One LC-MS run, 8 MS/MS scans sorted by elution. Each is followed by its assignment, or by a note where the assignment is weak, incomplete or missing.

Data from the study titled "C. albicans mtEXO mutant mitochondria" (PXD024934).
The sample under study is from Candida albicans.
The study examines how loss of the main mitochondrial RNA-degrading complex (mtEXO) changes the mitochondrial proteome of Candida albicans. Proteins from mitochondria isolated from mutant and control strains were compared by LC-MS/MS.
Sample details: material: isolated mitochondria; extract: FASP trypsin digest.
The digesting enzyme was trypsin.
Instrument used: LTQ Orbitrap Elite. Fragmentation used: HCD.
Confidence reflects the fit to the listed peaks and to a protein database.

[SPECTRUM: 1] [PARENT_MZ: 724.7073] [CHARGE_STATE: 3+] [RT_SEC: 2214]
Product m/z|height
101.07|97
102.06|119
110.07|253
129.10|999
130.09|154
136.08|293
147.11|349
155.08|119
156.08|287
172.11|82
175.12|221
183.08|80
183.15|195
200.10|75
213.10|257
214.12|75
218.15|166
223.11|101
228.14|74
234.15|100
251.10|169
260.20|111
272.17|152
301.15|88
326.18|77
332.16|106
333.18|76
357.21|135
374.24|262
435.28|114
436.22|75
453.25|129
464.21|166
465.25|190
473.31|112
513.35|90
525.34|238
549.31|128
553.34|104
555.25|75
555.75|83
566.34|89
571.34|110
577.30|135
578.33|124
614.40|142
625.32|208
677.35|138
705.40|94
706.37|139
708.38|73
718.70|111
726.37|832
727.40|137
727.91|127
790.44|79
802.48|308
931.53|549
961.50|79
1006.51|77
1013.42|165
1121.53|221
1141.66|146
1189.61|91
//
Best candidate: QAEESKNENPIESTTIKPR with an M+1 precursor
Reliability: probable
Peaks accounted for: 931.53 -> y8, 802.48 -> y7, 175.12 -> y1, 1013.42 -> b9-17, 272.17 -> y2, 1141.66 -> y10, 614.40 -> y5, 102.06 -> imm. E, 718.70 -> precursor-17(3+), 571.34 -> y10(2+), 101.07 -> a1, 513.35 -> y4, 301.15 -> a3, 555.75 -> b10-17(2+), 172.11 -> a2, 183.08 -> b2-17, 200.10 -> b2, 555.25 -> b10-18(2+)

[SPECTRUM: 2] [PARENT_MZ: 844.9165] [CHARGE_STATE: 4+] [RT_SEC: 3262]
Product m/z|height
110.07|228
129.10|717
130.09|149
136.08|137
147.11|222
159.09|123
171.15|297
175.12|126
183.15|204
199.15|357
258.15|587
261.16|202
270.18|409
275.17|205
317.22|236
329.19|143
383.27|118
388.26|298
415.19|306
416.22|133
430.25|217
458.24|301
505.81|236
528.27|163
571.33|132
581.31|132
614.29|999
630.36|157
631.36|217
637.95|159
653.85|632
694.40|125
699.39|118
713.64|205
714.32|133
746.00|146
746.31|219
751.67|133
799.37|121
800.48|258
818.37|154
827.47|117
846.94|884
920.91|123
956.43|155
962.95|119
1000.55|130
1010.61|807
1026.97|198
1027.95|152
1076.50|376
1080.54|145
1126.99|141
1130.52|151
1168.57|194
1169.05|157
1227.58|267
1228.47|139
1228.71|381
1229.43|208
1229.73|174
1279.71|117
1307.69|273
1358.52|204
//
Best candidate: GQGHEQLGSGSHNHNANNANNNIPIGAGNAIIGK with an M+1 precursor
Reliability: outside chance
Runners-up: GQGHEQLGSGSHN(+0.98)HNANNANNNIPIGAGNAIIGK [outside chance]; GQGHEQLGSGSHNHN(+0.98)ANNANNNIPIGAGNAIIGK [outside chance]
Peaks accounted for for the first candidate: 1010.61 -> y11, 129.10 -> y1-18, 800.48 -> y9, 505.81 -> y11(2+), 317.22 -> y3, 110.07 -> imm. H, 147.11 -> y1, 713.64 -> b21(3+), 130.09 -> y1-17, 1126.99 -> b22(2+), 751.67 -> b22(3+)

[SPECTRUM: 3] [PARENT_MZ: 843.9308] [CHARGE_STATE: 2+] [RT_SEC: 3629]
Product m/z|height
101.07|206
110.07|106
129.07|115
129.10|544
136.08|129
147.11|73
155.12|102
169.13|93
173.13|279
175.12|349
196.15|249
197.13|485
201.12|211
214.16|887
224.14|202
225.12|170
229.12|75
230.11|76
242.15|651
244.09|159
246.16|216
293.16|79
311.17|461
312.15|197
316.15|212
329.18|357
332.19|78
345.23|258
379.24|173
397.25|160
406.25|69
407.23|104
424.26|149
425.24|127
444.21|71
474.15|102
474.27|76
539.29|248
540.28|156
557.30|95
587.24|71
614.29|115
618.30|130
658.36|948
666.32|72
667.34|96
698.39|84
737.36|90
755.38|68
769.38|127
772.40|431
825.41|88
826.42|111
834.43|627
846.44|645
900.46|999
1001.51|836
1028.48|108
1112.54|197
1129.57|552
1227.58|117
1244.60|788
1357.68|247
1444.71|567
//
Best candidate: QLSIDQTGANPSEVAR with an M+1 precursor
Reliability: secure
Peaks accounted for: 900.46 -> y9, 658.36 -> y6, 214.16 -> a2, 1001.51 -> y10, 1244.60 -> y12, 242.15 -> b2, 834.43 -> precursor-18(2+), 1444.71 -> y14, 1129.57 -> y11, 311.17 -> b3-18, 772.40 -> y7, 329.18 -> b3, 175.12 -> y1, 173.13 -> internal-LS-28, 345.23 -> y3, 539.29 -> b5-18, 1357.68 -> y13, 246.16 -> y2, 316.15 -> internal-SID, 201.12 -> internal-LS, 101.07 -> a1, 224.14 -> b2-18, 1112.54 -> y11-17, 225.12 -> b2-17, 244.09 -> internal-DQ, 424.26 -> b4-18, 769.38 -> b7-17, 425.24 -> b4-17, 1227.58 -> y12-17, 129.07 -> internal-GA, 614.29 -> y12-17(2+), 826.42 -> y8-17, 667.34 -> b6-18, 557.30 -> b5, 825.41 -> b8-18, 230.11 -> internal-QT, 474.27 -> y4, 444.21 -> internal-SIDQ, 755.38 -> y7-17

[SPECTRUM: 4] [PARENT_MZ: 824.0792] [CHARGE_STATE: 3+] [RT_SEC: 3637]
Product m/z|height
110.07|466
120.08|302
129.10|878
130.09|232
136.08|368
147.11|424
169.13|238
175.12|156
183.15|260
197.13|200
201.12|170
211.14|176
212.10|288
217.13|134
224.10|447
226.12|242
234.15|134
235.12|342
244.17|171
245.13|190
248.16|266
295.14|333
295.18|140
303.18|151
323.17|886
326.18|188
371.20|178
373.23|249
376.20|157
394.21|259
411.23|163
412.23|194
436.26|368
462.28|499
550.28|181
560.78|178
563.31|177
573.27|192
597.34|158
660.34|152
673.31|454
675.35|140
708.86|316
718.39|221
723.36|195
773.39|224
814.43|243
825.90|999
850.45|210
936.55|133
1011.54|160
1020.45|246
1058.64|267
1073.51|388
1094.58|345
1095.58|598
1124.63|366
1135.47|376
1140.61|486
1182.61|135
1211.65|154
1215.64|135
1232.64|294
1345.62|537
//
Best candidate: KKDPQPVMSLPLDSC(+57.02)TVSDHSK with an M+1 precursor
Reliability: secure
Peaks accounted for: 323.17 -> internal-PQP, 129.10 -> b2(2+), 1345.62 -> y12, 110.07 -> imm. H, 673.31 -> y12(2+), 147.11 -> y1, 1135.47 -> y10, 1124.63 -> b10, 1020.45 -> y9, 130.09 -> y1-17, 773.39 -> y7, 573.27 -> y5, 371.20 -> y3, 1011.54 -> b9, 597.34 -> b5, 234.15 -> y2

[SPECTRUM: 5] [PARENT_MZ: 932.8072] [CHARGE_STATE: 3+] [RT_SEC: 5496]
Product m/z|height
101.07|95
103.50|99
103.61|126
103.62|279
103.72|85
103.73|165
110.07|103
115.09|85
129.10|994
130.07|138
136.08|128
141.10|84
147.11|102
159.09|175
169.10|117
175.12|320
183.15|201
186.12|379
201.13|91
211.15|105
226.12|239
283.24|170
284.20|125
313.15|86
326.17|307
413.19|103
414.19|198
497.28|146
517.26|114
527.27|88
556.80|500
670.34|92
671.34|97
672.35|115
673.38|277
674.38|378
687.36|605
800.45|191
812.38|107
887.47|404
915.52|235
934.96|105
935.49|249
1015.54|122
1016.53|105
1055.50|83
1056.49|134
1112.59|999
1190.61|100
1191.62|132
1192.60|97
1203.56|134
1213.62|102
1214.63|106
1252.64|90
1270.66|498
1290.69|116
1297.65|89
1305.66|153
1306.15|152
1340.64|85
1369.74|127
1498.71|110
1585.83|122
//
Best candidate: GKPLDLEEDKDWVGTPQSIGINNNR with an M+1 precursor
Reliability: probable
Peaks accounted for: 1112.59 -> y10, 687.36 -> y6, 556.80 -> y10(2+), 1270.66 -> y12, 887.47 -> y8, 186.12 -> b2, 175.12 -> y1, 326.17 -> internal-PLD, 800.45 -> y7, 159.09 -> imm. W, 1305.66 -> y23(2+), 1369.74 -> y13, 284.20 -> internal-IGI, 1015.54 -> y9, 169.10 -> b2-17, 517.26 -> y4, 1214.63 -> y11+i, 1213.62 -> y11, 101.07 -> imm. Q, 670.34 -> y6-17, 1252.64 -> y12-18, 313.15 -> internal-PQS

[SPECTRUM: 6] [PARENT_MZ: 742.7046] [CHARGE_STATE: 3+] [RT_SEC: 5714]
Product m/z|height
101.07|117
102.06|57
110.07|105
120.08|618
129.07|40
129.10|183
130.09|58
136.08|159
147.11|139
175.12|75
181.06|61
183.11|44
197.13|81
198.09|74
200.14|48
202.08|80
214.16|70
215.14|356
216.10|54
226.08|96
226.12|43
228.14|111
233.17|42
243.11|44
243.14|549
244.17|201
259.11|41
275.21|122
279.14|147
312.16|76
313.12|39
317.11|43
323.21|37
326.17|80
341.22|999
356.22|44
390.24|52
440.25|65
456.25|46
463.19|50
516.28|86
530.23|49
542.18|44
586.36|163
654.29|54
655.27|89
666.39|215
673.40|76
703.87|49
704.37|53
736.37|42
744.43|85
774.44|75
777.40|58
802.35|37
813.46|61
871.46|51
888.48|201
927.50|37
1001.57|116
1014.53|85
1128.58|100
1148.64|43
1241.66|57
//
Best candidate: QNSDNLFGNSFINTSPVDKK with an M+1 precursor
Reliability: secure
Peaks accounted for: 120.08 -> imm. F, 888.48 -> y8, 129.10 -> y1-18, 586.36 -> y5, 147.11 -> y1, 275.21 -> y2, 101.07 -> a1, 1001.57 -> y9, 226.08 -> b2-17, 655.27 -> b6-17, 673.40 -> y6, 312.16 -> internal-PVD, 774.44 -> y7, 440.25 -> internal-PVDK, 130.09 -> y1-17, 777.40 -> y14(2+), 654.29 -> b6-18, 704.37 -> y13(2+)+i, 390.24 -> y3, 871.46 -> y8-17, 703.87 -> y13(2+), 243.11 -> b2, 542.18 -> b5-17, 317.11 -> internal-NSD, 1148.64 -> y10, 736.37 -> precursor-18(3+), 259.11 -> internal-GNS, 313.12 -> b3-17, 802.35 -> b7-17

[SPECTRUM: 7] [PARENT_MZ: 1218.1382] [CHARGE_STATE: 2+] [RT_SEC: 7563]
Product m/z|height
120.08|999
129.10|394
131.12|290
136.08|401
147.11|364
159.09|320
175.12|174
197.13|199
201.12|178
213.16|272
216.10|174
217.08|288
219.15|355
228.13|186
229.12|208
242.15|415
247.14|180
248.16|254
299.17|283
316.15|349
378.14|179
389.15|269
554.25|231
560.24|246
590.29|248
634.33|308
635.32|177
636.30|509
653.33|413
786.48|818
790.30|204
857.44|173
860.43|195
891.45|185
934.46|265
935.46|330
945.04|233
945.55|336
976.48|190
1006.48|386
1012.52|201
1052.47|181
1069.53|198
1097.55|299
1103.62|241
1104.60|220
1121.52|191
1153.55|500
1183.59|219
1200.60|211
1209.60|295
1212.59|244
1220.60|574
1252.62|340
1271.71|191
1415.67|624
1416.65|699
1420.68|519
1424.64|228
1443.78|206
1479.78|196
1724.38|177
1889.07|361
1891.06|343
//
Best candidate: LQGLADNDKNIVFEQIC(+57.02)DITK with an M+1 precursor
Reliability: probable
Peaks accounted for: 120.08 -> imm. F, 636.30 -> y5, 1153.55 -> y9, 242.15 -> b2, 129.10 -> y1-18, 1006.48 -> y8, 147.11 -> y1, 1252.62 -> y10, 299.17 -> b3, 389.15 -> internal-IC(+57.02)D, 248.16 -> y2, 1069.53 -> b10, 860.43 -> y7-17, 976.48 -> y16(2+), 891.45 -> b16-17(2+)

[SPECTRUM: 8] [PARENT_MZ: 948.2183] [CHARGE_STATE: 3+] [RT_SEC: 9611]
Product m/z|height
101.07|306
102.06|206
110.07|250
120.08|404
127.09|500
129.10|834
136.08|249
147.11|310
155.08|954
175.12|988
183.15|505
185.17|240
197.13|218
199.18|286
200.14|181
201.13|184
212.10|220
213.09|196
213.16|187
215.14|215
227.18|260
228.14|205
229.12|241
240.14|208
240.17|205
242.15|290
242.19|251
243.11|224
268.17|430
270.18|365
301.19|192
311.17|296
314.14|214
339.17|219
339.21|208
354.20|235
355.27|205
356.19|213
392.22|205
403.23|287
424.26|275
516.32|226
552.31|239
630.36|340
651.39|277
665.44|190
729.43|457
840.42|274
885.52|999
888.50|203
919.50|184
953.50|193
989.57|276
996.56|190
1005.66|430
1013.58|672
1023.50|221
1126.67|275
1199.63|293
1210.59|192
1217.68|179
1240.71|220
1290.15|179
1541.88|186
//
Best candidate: LKIPAAAIQVPIGAEENLQGVVNIIDR with an M+1 precursor
Reliability: secure
Peaks accounted for: 885.52 -> y8, 175.12 -> y1, 1013.58 -> y9, 729.43 -> y6, 1005.66 -> b10, 268.17 -> internal-PIG, 630.36 -> y5, 101.07 -> imm. Q, 311.17 -> internal-PAAA, 242.15 -> internal-IGA, 403.23 -> y3, 424.26 -> internal-PAAAI, 1126.67 -> y10, 242.19 -> b2, 516.32 -> y4, 1240.71 -> y11, 356.19 -> internal-NLQ, 240.14 -> internal-PAA, 339.21 -> internal-PIGA, 102.06 -> imm. E, 355.27 -> b3, 665.44 -> b7, 996.56 -> y9-17